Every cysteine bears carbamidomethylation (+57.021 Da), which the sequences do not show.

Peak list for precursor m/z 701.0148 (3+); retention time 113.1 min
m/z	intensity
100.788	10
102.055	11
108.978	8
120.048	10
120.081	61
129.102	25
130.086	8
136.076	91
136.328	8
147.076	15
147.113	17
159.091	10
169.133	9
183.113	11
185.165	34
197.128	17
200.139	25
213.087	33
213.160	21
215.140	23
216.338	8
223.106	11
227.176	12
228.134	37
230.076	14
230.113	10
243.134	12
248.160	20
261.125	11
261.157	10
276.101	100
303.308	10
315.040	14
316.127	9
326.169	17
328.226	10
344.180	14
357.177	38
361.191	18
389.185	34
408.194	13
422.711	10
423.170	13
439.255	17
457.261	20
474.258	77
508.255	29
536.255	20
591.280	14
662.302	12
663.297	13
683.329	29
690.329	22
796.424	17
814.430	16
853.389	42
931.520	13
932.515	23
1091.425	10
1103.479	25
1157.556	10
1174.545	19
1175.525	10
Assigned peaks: 102.055 is imm E | 129.102 is y1-H2O | 130.086 is y1-NH3 | 136.076 is imm Y | 147.113 is y1 | 200.139 is a2 | 228.134 is b2 | 248.160 is y2 | 328.226 is TLI internal | 474.258 is y4 | 683.329 is b7-H2O | 690.329 is y6 | 796.424 is b8-H2O | 814.430 is b8 | 853.389 is y7 | 1103.479 is y9
Top hit: INDTVGTLIASYYTDPETK
ID confidence: 0.99
Not ruled out: none found
Mods: none; Precursor error: -1.8 ppm; Backbone bonds with an ion: 8 of 18; Peptide ends: one end was not made by the enzyme; Stretches of unproven order: I1-N2, D3-L8, I9-A10, S11-Y12, T14-D15, P16-E17

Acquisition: Proteins were cut into peptides with trypsin. Fragmentation was done with HCD.